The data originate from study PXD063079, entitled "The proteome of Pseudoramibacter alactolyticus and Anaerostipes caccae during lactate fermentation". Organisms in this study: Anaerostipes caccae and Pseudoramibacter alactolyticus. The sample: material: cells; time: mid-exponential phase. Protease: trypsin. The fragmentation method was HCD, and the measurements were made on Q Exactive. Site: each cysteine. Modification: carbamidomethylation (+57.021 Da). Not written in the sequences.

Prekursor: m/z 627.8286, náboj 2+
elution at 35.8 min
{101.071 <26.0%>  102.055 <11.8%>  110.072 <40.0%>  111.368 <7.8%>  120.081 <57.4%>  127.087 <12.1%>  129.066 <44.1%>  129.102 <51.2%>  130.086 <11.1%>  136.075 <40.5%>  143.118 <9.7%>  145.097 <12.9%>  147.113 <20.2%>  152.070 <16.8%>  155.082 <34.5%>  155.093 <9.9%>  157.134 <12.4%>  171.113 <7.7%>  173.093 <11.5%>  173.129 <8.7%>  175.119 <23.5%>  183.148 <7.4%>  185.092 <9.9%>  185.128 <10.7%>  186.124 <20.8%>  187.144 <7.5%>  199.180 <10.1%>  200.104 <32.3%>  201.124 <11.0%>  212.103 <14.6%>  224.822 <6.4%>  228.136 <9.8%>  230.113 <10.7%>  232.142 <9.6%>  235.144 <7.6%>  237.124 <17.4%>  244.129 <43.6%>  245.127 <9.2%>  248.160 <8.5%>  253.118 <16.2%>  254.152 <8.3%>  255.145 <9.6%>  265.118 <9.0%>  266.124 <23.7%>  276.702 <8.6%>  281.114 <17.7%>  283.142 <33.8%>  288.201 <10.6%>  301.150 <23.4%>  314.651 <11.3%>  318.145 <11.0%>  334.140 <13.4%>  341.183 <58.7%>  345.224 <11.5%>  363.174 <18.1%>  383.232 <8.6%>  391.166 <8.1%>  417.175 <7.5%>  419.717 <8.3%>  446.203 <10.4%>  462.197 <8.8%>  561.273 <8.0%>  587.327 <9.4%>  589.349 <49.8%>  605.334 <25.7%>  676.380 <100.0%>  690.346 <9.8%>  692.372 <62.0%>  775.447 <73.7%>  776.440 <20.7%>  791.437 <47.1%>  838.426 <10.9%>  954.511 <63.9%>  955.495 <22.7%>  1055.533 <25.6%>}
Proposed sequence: KDGYGFADLLR
Assignment confidence: 0.98
Could also be: -
Calculated monoisotopic mass: 1253.6404 Da; Precursor error: +1.8 ppm; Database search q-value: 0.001; Protein: tRNA-2-methylthio-N(6)-dimethylallyladenosine synthase (miaB, E6MFU1); Observed mass: 1253.643 Da; Stretches of unproven order: K1-D2, G5-L9
Peak identities: {"imm. F": 120.081, "imm. Y": 136.075, "y1+": 175.119, "b2+": 244.129, "b3-H2O+": 283.142, "y2+": 288.201, "b3+": 301.150, "internal FAD": 334.140, "b4-H2O+": 446.203, "y7+": 791.437, "y8+": 954.511}